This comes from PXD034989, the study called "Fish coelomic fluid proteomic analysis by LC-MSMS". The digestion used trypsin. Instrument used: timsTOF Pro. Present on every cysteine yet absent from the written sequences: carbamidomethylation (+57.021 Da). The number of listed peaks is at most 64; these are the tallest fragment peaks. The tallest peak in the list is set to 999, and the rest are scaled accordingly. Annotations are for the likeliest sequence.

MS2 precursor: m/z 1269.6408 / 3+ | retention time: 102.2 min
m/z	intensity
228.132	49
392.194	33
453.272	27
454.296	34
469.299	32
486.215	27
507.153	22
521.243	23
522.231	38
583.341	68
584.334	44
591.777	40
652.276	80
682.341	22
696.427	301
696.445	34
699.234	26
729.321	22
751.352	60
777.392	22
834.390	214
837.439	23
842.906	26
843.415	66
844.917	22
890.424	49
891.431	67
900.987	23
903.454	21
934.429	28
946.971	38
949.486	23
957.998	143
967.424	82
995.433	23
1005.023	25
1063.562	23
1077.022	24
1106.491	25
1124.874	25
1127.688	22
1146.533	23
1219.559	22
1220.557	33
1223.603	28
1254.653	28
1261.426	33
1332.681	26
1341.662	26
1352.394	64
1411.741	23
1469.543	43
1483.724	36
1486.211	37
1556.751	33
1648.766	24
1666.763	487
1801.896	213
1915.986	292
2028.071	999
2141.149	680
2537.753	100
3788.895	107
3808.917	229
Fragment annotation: 228.13: b2+, 392.19: y3+, 453.27: int. LELP, 454.30: b4+, 469.30: int. ILEL, 486.22: int. PTEGT, 521.24: y4+, 583.34: b5+, 652.28: y5+, 696.43: b6+, 751.35: y6+, 890.42: y16++, 946.97: y17++, 967.42: y8+, 1648.77: y15-H2O+, 1666.76: y15+, 1801.90: b16+, 2028.07: b18+, 2141.15: b19+
Potential peptides:
#1 VQILELPYNGDDITMVLILPTEGTTLSEVMENMK (prob. 0.90)
PTMs: none
Monoisotopic mass: 3805.9080 Da
Cleavages seen: 13 of 33
Order not shown by the fragments: V1-Q2, P7-V16, P20-L26, S27-E28, N32-K34